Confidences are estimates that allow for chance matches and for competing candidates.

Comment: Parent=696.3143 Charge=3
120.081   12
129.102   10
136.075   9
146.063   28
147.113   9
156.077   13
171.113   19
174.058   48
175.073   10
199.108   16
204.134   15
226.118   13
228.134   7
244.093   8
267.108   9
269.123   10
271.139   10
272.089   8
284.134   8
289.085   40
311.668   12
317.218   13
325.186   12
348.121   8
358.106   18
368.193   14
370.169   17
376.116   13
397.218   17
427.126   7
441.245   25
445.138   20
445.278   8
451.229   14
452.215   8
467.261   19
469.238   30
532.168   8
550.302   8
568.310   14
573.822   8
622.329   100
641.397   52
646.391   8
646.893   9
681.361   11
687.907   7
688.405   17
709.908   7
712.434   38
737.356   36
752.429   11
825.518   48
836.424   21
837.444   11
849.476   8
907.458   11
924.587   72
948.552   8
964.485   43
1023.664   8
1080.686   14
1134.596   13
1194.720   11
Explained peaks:
| m/z | ion |
|---|---|
| 146.063 | a(1) |
| 156.077 | y(1) |
| 171.113 | GL internal |
| 174.058 | b(1) |
| 175.073 | SS internal |
| 226.118 | PQ internal |
| 228.134 | GLG internal |
| 267.108 | y(2)-NH3 |
| 284.134 | y(2) |
| 289.085 | b(2) |
| 311.668 | y(5) 2+ |
| 348.121 | a(3) |
| 358.106 | b(3)-H2O |
| 376.116 | b(3) |
| 397.218 | y(3) |
| 445.138 | b(4)-H2O |
| 467.261 | PQLQ internal |
| 532.168 | b(5)-H2O |
| 622.329 | y(5) |
| 737.356 | y(6) |
| 836.424 | y(7) |
| 907.458 | y(8) |
| 964.485 | y(9) |
| 1134.596 | y(11) |
Top hit: (ac)-MDSSSSSSAAGLGAVDPQLQH
Match probability: 0.99
Next best: nothing close
Mods: acetylation on the N-terminus
Theoretical neutral mass: 2085.9273 Da
Mass error: -3.0 ppm
Matched intensity: 46%
Bond coverage: 12 of 20
Order not fixed by the main ion series: S4-A10, G11-L12, P17-Q18

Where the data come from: In terms of species, the sample is from Homo sapiens. Precursors were fragmented using HCD.